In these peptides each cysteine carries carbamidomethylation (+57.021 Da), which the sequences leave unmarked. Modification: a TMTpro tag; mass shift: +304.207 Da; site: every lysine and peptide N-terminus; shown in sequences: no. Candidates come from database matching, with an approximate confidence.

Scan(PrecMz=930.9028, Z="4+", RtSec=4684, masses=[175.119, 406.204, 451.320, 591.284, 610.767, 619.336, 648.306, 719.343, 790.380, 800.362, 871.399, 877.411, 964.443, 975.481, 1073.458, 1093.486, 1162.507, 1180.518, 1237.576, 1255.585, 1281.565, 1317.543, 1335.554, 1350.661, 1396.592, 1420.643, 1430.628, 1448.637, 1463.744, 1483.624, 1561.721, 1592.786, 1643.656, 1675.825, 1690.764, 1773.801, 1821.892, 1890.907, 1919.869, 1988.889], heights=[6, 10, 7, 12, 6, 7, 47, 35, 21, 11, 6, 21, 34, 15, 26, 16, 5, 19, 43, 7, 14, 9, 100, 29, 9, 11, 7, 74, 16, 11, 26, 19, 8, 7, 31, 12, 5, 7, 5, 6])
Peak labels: 175.119 -> y1; 406.204 -> y4; 591.284 -> y6; 610.767 -> b8++; 648.306 -> y7; 719.343 -> y8; 790.380 -> y9; 800.362 -> b4; 871.399 -> b5; 877.411 -> y10; 964.443 -> y11; 975.481 -> b7-H3PO4; 1073.458 -> b7; 1093.486 -> y12; 1162.507 -> y13-H2O; 1180.518 -> y13; 1237.576 -> b9-H3PO4; 1281.565 -> y14; 1317.543 -> b9-H2O; 1335.554 -> b9; 1350.661 -> b10-H3PO4; 1396.592 -> y15; 1420.643 -> a10; 1430.628 -> b10-H2O; 1448.637 -> b10; 1463.744 -> b11-H3PO4; 1483.624 -> y16; 1561.721 -> b11; 1592.786 -> b12-H3PO4; 1643.656 -> y17; 1690.764 -> b12; 1773.801 -> b13-H2O; 1821.892 -> b14-H3PO4; 1919.869 -> b14; 1988.889 -> b15-H2O
Assignment: RGS(ph)DASDFDLLETQSACSDTSESSAAGGQGSSR (98%)
Mods: phosphorylation on S3
Share of listed intensity explained: 95%
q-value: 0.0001
Source protein: Microtubule-actin cross-linking factor 1, isoforms 6/7 (Macf1, Q69ZZ9)
Protein positions: 3245-3277
Neutral mass: 3719.582 Da
Stretches of unproven order: R1-D4, S6-D7, T13-Q14, S15-A16, G28-Q29, G30-S32

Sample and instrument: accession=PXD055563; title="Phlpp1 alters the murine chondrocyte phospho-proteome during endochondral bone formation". The sample was sourced from Mus musculus. Sample conditions: material: chondrocytes; extract: phosphopeptide enriched (Fe-NTA); fraction: 05. The digestion used trypsin. Analysis was carried out on Orbitrap Fusion Lumos.